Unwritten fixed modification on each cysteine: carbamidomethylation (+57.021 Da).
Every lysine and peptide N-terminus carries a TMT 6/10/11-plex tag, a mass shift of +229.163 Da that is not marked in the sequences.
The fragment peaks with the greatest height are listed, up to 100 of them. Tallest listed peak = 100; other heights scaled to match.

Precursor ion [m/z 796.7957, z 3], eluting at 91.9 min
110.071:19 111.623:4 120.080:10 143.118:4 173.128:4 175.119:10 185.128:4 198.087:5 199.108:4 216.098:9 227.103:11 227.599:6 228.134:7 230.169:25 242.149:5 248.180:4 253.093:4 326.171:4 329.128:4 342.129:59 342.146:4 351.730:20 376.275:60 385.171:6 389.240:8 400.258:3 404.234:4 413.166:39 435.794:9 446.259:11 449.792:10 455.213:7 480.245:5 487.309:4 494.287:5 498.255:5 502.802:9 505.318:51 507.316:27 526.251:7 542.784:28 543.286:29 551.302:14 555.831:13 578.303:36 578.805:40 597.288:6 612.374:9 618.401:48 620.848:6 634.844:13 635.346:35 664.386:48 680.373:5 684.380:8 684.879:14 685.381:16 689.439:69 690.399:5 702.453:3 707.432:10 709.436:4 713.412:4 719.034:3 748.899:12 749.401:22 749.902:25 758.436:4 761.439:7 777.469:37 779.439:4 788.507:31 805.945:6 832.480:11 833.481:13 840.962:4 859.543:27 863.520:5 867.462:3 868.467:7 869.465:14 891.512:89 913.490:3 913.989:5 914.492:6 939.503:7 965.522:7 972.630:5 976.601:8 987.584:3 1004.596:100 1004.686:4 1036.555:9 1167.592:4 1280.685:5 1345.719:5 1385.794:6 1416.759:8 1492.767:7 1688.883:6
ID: SSFLLNLPEDAIAVAIEK (99%)
Precursor error: -2.7 ppm; Intensity explained: 56%; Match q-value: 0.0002; From protein: Carboxylesterase 1E (Ces1e, Q64176); Protein's organism: Mus musculus; Observed mass: 2387.365 Da
Ion assignments: y1 +K at 376.275 | y2 +E at 505.318 | y3 +I at 618.401 | y4 +A at 689.439 | y5 +V at 788.507 | y6 +A at 859.543 | y7 +I at 972.630 | b2 +SS at 404.234 | b3 +F at 551.302 | b4 +L at 664.386 | b5 +L at 777.469 | b6 +N at 891.512 | b7 +L at 1004.596 | b10 +PED at 1345.719 | b11 +A at 1416.759 | y2-H2O at 487.309 | y11-NH3²⁺ at 684.380 | a6 at 863.520 | a7 at 976.601 | AI internal at 185.128 | PE-CO internal at 199.108 | PE internal at 227.103 | LN internal at 228.134 | AVA internal at 242.149 | PED internal at 342.129 | PEDA internal at 413.166 | LPED internal at 455.213 | PEDAI internal at 526.251 | PEDAIA internal at 597.288 | immonium F at 120.080 | whole tag at 230.169 | y11-NH3²⁺+i at 684.879 | y11-NH3²⁺+2i at 685.381
Likely interfering peptide: FEALAAHDALVELSGAMNTAACSLMK (4+, m/z 795.66): y2 at 507.316 | b4 at 690.399 | y4 at 707.432 | b5 at 761.439 | b6 at 832.480 | y5 at 867.462

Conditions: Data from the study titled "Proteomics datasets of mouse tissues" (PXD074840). Sample organism: Mus musculus. The sample: strain: C57BL/6N; sex: male and female mixed in TMT set. Digestion of the proteins employed trypsin. Instrument used: Orbitrap Exploris 240. Fragmentation used: HCD.